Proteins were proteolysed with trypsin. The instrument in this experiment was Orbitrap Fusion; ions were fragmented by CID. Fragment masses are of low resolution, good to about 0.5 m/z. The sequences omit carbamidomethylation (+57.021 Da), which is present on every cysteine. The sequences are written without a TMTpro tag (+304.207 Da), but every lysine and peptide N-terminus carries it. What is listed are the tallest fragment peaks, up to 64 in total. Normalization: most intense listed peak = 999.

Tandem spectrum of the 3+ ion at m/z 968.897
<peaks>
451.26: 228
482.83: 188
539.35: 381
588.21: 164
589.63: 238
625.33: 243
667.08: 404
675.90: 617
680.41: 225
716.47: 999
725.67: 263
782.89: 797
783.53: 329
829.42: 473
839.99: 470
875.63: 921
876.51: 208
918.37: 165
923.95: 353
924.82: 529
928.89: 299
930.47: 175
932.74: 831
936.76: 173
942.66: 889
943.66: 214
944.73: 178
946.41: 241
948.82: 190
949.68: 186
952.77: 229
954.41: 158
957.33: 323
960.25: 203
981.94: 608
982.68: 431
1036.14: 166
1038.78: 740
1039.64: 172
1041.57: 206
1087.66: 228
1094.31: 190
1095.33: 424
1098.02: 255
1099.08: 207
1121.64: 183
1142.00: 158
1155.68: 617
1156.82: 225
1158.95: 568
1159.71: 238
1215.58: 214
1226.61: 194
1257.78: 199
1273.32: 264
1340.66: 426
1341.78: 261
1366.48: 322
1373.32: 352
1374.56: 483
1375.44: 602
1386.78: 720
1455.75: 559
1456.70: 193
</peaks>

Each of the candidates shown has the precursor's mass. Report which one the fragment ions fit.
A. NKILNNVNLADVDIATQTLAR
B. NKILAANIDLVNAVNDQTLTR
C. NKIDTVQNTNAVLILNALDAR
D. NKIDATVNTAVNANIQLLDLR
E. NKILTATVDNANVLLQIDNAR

Answer: E

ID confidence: 99%
Interpreted peaks: b3^2 at 482.83, b4^2 at 539.35, y5 at 588.21, b6^2 at 625.33, b7^2 at 675.90, y6 at 716.47, b8^2 at 725.67, b9^2 at 782.89, y7 at 829.42, b10^2 at 839.99, b11^2 at 875.63, b12^2 at 932.74, a3 at 936.76, y8 at 942.66, y8 isotope at 943.66, b13^2 at 981.94, b14^2 at 1038.78, y9 at 1041.57, b15^2 at 1095.33, y10 at 1155.68, y10 isotope at 1156.82, b17^2 at 1215.58, y11 at 1226.61, b18^2 at 1273.32, y12 at 1340.66, y12 isotope at 1341.78, y13 at 1455.75, y13 isotope at 1456.70